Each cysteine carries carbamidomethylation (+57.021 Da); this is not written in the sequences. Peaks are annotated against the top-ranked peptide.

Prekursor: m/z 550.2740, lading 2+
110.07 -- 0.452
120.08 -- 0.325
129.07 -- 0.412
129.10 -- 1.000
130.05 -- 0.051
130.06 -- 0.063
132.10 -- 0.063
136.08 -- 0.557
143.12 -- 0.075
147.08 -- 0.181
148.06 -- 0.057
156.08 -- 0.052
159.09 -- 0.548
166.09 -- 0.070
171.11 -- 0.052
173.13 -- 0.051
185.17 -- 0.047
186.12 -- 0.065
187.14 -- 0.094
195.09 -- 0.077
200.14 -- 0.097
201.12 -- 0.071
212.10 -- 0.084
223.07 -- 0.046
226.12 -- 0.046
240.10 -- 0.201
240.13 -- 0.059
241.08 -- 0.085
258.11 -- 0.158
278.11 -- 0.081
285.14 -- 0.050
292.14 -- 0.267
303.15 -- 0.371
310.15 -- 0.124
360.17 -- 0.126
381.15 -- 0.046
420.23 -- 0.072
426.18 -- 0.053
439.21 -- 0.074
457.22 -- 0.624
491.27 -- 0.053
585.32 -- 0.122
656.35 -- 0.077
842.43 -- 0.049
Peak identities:
- 110.07: immonium H
- 120.08: immonium F
- 159.09: immonium W
- 166.09: y1
- 195.09: internal-GH
- 200.14: internal-AK
- 240.10: b2-H2O
- 241.08: b2-NH3
- 258.11: b2
- 285.14: y2-H2O
- 292.14: internal-PGH
- 303.15: y2
- 360.17: y3
- 420.23: internal-KPGH
- 426.18: b3-H2O
- 439.21: y4-H2O
- 457.22: y4
- 585.32: y5
- 656.35: y6
- 842.43: y7
Possible identities: {"EQWAKPGHF": "probable, 90%"}
Calculated monoisotopic mass: 1098.5247 Da | Precursor error: +8.0 ppm

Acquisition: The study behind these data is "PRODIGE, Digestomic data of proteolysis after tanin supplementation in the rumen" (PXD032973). The sample is from Medicago x varia. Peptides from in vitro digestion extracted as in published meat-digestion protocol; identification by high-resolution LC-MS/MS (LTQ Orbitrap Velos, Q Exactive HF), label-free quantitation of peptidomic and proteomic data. The peptides were not produced by a protease digestion step.